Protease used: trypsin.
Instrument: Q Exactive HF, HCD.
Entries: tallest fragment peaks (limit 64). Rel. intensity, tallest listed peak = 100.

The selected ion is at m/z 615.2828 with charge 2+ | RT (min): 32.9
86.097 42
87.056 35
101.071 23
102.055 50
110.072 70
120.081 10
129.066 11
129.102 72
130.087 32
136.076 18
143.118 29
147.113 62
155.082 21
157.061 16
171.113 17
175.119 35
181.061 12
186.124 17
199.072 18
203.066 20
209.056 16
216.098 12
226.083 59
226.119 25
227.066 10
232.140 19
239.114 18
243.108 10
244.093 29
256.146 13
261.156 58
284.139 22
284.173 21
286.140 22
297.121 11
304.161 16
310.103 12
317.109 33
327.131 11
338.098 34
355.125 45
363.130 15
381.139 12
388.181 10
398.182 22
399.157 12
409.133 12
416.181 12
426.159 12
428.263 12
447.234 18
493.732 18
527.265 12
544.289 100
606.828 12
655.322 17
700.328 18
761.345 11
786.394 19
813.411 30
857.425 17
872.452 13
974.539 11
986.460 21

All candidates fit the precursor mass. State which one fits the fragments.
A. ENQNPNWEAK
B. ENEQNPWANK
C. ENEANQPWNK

Option C.

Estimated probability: 99%
Peak labels:
147.113  y1
261.156  y2
447.234  y3
544.289  y4
786.394  y6
857.425  y7
986.460  y8
493.732  y8(2+)
244.093  b2
129.102  y1-18
130.087  y1-17
527.265  y4-17
655.322  y5-17
226.083  b2-18
227.066  b2-17
355.125  b3-18
426.159  b4-18
102.055  a1
216.098  a2
398.182  int PWN
87.056  Imm-N
101.071  Imm-Q